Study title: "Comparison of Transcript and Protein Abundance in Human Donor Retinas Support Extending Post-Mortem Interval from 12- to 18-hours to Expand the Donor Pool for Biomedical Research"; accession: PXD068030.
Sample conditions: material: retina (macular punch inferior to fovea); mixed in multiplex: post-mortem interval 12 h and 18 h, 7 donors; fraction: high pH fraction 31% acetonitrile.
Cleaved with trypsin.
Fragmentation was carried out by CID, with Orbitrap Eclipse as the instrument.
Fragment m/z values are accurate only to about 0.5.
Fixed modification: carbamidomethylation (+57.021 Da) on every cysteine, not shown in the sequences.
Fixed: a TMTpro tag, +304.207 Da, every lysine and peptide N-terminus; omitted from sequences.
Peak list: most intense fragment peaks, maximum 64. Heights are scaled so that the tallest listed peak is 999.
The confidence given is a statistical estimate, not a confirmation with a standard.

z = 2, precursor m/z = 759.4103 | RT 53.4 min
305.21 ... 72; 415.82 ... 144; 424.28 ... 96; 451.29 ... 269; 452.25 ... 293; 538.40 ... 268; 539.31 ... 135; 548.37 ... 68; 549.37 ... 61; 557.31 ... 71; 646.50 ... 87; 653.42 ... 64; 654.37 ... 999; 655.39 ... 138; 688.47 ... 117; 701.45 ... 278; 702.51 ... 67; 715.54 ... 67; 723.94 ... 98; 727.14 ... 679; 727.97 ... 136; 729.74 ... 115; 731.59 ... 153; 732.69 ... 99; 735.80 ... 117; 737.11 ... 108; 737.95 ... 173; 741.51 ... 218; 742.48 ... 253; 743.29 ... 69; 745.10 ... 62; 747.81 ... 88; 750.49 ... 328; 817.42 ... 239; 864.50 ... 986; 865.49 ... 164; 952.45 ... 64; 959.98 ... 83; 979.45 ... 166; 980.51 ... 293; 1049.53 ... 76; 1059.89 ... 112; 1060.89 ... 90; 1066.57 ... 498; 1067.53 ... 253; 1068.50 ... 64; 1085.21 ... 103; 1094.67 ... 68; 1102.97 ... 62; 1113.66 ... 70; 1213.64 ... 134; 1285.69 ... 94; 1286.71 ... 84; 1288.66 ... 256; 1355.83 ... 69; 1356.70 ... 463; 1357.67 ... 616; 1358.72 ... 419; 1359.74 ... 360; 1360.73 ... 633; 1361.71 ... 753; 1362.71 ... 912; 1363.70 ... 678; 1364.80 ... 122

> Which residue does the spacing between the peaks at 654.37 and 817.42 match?
The gap equals 163.05 and corresponds to tyrosine (Y), which has a residue mass of 163.06.

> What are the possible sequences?
FSDYYSK (very strong)

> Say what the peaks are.
  424.28 a1
  451.29 y1
  452.25 b1
  538.40 y2
  539.31 b2
  654.37 b3
  655.39 b3 isotope
  701.45 y3
  702.51 y3 isotope
  750.49 precursor-H2O++
  817.42 b4
  864.50 y4
  865.49 y4 isotope
  952.45 a5
  979.45 y5
  980.51 b5
  1066.57 y6
  1067.53 b6
  1068.50 b6 isotope

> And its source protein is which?
Potassium voltage-gated channel subfamily V member 2 (KCNV2, Q8TDN2), residues 496 to 502.